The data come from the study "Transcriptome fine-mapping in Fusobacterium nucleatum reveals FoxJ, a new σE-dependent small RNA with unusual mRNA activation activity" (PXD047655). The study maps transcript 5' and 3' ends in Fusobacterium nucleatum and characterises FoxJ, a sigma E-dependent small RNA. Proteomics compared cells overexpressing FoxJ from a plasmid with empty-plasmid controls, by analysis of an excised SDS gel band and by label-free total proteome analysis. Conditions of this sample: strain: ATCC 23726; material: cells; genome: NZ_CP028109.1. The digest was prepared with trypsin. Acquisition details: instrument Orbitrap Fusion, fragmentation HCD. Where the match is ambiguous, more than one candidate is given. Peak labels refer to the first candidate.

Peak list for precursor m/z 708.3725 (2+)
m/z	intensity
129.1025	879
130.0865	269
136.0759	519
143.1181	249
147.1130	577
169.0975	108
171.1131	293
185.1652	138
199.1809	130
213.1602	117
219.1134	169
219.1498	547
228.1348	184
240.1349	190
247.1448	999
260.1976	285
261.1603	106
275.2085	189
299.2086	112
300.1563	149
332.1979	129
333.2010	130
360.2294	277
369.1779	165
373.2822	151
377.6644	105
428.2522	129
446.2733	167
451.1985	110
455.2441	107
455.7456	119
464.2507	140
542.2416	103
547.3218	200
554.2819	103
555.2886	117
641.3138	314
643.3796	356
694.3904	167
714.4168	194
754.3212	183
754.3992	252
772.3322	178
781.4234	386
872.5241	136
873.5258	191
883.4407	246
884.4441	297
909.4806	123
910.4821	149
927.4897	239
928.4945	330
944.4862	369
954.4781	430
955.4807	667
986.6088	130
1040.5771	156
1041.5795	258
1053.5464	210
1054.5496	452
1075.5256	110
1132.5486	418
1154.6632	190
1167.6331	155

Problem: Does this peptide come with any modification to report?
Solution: Modifications to report: none.

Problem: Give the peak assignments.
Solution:
y1 +K: 147.1130
y2 +K: 275.2085
y4 +GN: 446.2733
y5 +T: 547.3218
y6 +F: 694.3904
y7 +S: 781.4234
y8 +Y: 944.4862
y9 +M: 1075.5256
y10 +G: 1132.5486
b2 +LG: 171.1131
y1-18: 129.1025
y1-17: 130.0865
a2: 143.1181
int. GIG: 228.1348
immonium Y: 136.0759

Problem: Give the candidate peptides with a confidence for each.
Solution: {"LGIGMYSFTGNKK": "near certain"}
Looks chimeric with: VFIVAEISANHGR, charge 2, m/z 706.89; its peaks: b2 247.1448, b3 360.2294, y5 554.2819, y6 641.3138, y7 754.3992, y8 883.4407, y9 954.4781, y10 1053.5464